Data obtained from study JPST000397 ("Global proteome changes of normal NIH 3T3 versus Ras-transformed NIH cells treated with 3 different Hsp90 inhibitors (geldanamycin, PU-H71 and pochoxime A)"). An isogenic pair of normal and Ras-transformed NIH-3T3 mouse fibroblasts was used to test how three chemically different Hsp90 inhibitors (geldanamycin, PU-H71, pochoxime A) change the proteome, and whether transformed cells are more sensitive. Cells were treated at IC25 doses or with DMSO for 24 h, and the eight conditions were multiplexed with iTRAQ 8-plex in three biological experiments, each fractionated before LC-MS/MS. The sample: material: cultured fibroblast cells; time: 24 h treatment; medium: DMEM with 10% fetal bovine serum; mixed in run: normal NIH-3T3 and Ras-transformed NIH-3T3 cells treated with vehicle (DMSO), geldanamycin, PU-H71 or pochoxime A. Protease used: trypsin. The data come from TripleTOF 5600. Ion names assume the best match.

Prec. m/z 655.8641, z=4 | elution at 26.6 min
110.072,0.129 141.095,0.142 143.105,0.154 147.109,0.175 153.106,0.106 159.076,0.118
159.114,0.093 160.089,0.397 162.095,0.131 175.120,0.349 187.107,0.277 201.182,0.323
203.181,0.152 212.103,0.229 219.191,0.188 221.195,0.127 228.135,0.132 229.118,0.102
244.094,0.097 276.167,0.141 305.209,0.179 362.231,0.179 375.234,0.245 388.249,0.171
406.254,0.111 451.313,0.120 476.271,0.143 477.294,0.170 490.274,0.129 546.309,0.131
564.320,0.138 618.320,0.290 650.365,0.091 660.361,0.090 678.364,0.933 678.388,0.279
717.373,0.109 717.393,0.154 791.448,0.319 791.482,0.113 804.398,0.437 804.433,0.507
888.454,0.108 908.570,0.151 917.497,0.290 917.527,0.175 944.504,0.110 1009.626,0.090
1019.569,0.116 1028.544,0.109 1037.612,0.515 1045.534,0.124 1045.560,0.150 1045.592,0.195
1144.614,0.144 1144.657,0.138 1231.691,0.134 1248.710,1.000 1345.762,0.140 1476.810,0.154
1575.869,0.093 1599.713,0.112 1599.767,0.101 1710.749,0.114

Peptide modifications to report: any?
Yes, this peptide has an iTRAQ 8-plex tag on the N-terminus and an iTRAQ 8-plex tag on K3.

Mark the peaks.
175.12 = y1 | 276.17 = y2 | 375.23 = y3 | 618.32 = y5 | 717.39 = y6 | 804.43 = y7 | 917.50 = y8 | 1045.56 = y9 | 1144.61 = y10 | 362.23 = b1 | 476.27 = b2 | 908.57 = b3 | 1037.61 = b4 | 1248.71 = b6 | 1345.76 = b7 | 1476.81 = b8 | 1575.87 = b9 | 1028.54 = y9-NH3 | 678.36 = y12-NH3(2+) | 1231.69 = b6-NH3 | 1009.63 = a4 | 159.11 = internal-SV-CO | 187.11 = internal-SV | 212.10 = internal-PN | 228.14 = internal-VQ | 305.21 = cleaved tag

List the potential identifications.
(itraq8)-GNK(itraq8)EPNPMVQLSVQDVTR
Certainty: 0.99
Also possible: none in contention